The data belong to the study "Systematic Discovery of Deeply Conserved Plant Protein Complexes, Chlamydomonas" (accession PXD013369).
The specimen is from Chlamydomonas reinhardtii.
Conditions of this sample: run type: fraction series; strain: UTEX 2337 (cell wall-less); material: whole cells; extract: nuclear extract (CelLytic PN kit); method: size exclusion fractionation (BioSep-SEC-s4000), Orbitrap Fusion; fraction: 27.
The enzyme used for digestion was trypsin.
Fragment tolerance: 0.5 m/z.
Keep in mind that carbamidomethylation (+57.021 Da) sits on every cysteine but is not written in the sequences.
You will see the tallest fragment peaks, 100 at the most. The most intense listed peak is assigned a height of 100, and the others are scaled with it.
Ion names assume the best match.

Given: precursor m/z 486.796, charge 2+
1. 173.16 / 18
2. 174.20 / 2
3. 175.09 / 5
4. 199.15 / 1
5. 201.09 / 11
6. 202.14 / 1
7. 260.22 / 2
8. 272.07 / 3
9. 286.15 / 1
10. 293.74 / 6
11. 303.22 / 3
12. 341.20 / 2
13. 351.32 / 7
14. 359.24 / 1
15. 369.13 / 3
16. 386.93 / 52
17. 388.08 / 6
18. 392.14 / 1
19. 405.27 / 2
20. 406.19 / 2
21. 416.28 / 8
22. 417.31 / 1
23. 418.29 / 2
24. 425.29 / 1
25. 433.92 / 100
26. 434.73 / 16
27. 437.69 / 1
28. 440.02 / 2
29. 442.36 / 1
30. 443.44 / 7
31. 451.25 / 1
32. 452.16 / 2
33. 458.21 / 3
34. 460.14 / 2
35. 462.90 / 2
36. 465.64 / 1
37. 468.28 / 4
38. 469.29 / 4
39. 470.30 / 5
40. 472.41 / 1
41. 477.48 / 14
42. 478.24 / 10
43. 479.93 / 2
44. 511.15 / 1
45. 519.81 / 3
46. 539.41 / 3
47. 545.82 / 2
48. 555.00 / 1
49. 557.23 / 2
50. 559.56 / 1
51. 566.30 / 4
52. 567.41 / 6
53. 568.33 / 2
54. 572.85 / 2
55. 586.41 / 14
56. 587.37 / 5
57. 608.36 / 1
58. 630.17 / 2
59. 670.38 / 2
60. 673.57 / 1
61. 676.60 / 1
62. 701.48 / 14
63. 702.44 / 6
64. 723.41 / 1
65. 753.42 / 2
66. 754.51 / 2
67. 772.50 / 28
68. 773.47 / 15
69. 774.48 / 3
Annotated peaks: 175.09 y1 | 303.22 y2 | 416.28 y3 | 586.41 y5 | 293.74 y5(2+) | 701.48 y6 | 351.32 y6(2+) | 772.50 y7 | 386.93 y7(2+) | 443.44 y8(2+) | 201.09 b2 | 272.07 b3 | 470.30 y4-17 | 369.13 b4-18 | 468.28 b5-18 | 539.41 b6-18 | 173.16 a2 | 458.21 a5 | 417.31 y3 iso1 | 587.37 y5 iso1 | 702.44 y6 iso1 | 773.47 y7 iso1
Shortlist: {"SLADVALKR": "99%"}
Modified residues: none
Molecular formula: C42H77N13O13
Calculated monoisotopic mass: 971.5764 Da
Intensity explained: 50%
Cleavages seen: 7 of 8
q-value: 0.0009